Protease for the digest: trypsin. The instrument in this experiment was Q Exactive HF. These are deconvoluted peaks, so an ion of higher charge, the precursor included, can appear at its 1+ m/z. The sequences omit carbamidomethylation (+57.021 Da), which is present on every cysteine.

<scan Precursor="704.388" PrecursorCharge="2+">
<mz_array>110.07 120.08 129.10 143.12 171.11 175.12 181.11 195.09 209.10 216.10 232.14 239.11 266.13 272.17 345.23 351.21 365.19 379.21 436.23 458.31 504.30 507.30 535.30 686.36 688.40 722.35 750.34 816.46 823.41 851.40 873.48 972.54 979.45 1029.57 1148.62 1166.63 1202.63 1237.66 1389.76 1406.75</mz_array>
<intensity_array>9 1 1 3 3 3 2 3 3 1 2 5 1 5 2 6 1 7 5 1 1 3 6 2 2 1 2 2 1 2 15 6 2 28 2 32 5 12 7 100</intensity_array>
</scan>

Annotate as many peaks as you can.
1166.63 y11, 1029.57 y10, 873.48 y8, 1237.66 y12, 110.07 immonium H, 379.21 b4, 972.54 y9, 535.30 b6, 351.21 a4, 436.23 b5, 209.10 int AH, 171.11 b2, 195.09 int HG, 175.12 y1, 143.12 a2, 507.30 a6, 181.11 int AH-CO, 345.23 y3, 232.14 y2, 816.46 y7, 688.40 y6, 1148.62 y11-H2O, 458.31 y4, 365.19 int AHGV, 266.13 int AHG

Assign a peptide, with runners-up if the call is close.
GIAHGVGQTEILGR
How sure: 99%